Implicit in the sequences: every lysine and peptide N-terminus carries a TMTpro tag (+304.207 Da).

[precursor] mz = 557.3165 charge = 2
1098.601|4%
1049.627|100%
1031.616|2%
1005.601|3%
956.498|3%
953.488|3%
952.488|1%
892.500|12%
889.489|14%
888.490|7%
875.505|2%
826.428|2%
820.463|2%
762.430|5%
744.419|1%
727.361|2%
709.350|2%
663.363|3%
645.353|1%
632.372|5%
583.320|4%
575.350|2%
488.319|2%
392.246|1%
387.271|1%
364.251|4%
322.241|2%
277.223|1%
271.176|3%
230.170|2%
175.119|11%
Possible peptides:
  SM[Oxidation]STVIR (confidence 0.90)
Mods: oxidation on M2 | Elemental formula: C40[13C]7H85N11[15N]2O15S | Monoisotopic mass: 1112.6184 Da | Mass error: +0.0 ppm | Observed mass: 1112.618 Da
Assignments: y1 = 175.119; b5-CH4SO = 762.430; a1 = 364.251; b4-CH4SO = 663.363; y2-NH3 = 271.176; b5 = 826.428; y4 = 488.319; y5 = 575.350; b4 = 727.361; b4-H2O = 709.350; y3 = 387.271; b1 = 392.246

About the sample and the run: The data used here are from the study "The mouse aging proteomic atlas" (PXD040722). The origin of the sample is Mus musculus. Conditions of this sample: strain: C57BL/6J; genotype: wild type; mixed in run: ages 6, 15, 24 and 30 months. Proteolysis was carried out with trypsin. Analysis was carried out on Orbitrap Fusion Lumos.